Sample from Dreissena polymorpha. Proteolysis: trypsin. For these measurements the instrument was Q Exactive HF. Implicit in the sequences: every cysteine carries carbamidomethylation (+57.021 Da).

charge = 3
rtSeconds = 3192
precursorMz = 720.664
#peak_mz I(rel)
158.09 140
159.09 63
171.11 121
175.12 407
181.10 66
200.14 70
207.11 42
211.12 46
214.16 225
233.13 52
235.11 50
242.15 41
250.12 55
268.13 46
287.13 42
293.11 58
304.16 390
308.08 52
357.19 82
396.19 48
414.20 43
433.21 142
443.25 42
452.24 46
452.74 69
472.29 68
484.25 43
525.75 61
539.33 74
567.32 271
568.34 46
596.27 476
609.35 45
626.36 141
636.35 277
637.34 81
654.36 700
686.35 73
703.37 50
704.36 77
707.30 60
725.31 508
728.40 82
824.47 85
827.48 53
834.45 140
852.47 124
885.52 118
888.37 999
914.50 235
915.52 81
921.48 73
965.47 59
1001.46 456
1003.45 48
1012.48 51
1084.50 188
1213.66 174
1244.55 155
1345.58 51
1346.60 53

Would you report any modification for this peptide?
Yes. Modification(s): oxidation on M10.

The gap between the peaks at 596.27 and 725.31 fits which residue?
Here the gap is 129.04, a match for glutamate (E) with its residue mass of 129.04.

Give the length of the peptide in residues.
Peptide length = 17 residues.

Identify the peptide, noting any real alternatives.
1. AREPLSPTCM(+15.99)LYEYEER (prob. 0.99)

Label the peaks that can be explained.
y(1) +R	175.12
y(2) +E	304.16
y(3) +E	433.21
y(4) +Y	596.27
y(5) +E	725.31
y(6) +Y	888.37
y(7) +L	1001.46
b(3) +ARE	357.19
b(5) +PL	567.32
b(6) +S	654.36
b(9) +PTC	1012.48
y(1)-17	158.09
y(2)-17	287.13
y(5)-18	707.30
y(8)-64	1084.50
b(2)-17	211.12
b(6)-18	636.35
b(8)-18	834.45
a(5)	539.33
a(6)	626.36
internal YE	293.11
internal CM(+15.99)	308.08

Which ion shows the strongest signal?
m/z 888.37 = y(6); the last 6 residues (YEYEER), charge 1+.

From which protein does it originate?
C1q domain-containing protein (DPMN_166034, A0A9D4EYQ2), residues 20 to 36 (shared; other genes: 2).

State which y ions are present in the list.
y1, y2, y3, y4, y5, y6 and y7.